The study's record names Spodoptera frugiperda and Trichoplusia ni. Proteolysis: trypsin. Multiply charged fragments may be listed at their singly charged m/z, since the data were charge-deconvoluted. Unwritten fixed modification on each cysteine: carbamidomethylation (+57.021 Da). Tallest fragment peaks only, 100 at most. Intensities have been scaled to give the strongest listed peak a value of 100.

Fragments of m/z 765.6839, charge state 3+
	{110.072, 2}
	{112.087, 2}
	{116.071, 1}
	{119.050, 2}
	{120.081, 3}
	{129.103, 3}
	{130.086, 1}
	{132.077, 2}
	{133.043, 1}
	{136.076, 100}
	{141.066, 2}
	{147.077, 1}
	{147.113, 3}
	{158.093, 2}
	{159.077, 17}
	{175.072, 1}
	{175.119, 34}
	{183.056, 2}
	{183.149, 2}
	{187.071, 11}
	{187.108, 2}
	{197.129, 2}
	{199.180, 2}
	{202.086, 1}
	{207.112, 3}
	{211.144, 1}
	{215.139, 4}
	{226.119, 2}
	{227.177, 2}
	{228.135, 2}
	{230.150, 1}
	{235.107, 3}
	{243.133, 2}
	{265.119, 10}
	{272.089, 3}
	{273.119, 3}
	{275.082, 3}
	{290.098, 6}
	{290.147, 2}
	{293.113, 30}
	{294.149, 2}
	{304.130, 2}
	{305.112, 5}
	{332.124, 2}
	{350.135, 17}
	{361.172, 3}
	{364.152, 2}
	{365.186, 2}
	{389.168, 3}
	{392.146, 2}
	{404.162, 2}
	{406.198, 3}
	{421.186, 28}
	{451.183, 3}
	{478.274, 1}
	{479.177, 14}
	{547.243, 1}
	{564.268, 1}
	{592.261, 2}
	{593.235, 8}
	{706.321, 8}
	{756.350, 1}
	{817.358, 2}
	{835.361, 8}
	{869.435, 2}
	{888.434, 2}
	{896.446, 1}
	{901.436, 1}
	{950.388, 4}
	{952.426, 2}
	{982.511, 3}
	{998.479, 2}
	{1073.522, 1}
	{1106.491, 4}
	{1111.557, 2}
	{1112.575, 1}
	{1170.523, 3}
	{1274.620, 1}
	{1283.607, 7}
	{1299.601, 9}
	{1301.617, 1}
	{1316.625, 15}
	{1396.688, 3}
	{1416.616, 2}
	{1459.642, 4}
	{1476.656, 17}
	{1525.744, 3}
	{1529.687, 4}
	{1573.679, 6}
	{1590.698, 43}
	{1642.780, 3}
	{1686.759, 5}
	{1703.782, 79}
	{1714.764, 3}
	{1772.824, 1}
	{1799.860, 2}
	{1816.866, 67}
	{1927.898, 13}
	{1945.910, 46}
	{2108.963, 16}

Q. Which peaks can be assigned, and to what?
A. 175.12 [y1]; 290.15 [y2]; 421.19 [y3]; 593.24 [y5]; 706.32 [y6]; 835.36 [y7]; 950.39 [y8]; 1106.49 [y9]; 1316.63 [y11]; 1476.66 [y12]; 1590.70 [y13]; 1703.78 [y14]; 1816.87 [y15]; 1945.91 [y16]; 2108.96 [y17]; 187.07 [b2]; 350.14 [b3]; 479.18 [b4]; 592.26 [b5]; 158.09 [y1-NH3]; 273.12 [y2-NH3]; 404.16 [y3-NH3]; 817.36 [y7-H2O]; 1299.60 [y11-NH3]; 1459.64 [y12-NH3]; 1573.68 [y13-NH3]; 1686.76 [y14-NH3]; 1927.90 [y16-H2O]; 332.12 [b3-H2O]; 159.08 [a2]; 451.18 [a4]; 564.27 [a5]; 183.15 [internal-PL-CO]; 199.18 [internal-IL-CO]; 207.11 [internal-AY-CO]; 211.14 [internal-PL]; 215.14 [internal-EI-CO]; 227.18 [internal-IL]; 228.14 [internal-LN]; 235.11 [internal-AY]; 243.13 [internal-EI]; 265.12 [internal-YE-CO]; 275.08 [internal-NC]; 293.11 [internal-YE]; 364.15 [internal-AYE]; 406.20 [internal-YEI]; 112.09 [immonium R-NH3]; 133.04 [immonium C(cam)]; 136.08 [immonium Y]

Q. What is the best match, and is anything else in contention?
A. DAYEILNCPLRDELGDMDR - 0.99